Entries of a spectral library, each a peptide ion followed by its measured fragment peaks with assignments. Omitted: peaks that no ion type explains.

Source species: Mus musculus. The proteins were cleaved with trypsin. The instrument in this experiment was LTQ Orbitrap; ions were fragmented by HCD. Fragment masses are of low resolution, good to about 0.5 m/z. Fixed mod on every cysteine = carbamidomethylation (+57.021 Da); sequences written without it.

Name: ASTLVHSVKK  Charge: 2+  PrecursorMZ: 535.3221
110.07 207 imm. H
129.14 999 y1-18
147.10 589 y1
159.13 271 b2
242.11 480 b3-18
275.20 223 y2
345.19 164 a4
355.27 179 b4-18
373.25 201 b4
447.31 278 y8-18^2
456.28 269 y8^2
461.32 305 y4
499.87 247 y9^2
526.37 200 precursor-18^2
598.38 597 y5
696.52 210 b7
697.46 476 y6
795.54 179 b8
810.64 253 y7
923.61 181 b9
Certainty: very strong, 99%

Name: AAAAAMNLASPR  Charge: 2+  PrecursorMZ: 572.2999
115.10 352 a2
143.12 668 b2
175.14 375 y1
214.09 999 b3
272.18 464 y2
285.22 570 b4
356.15 253 b5
359.27 407 y3
430.32 492 y4
537.27 187 y11^2
543.40 238 y5
657.44 542 y6
788.45 559 y7
859.51 569 y8
930.51 319 y9
1001.60 254 y10
Certainty: very strong, 99%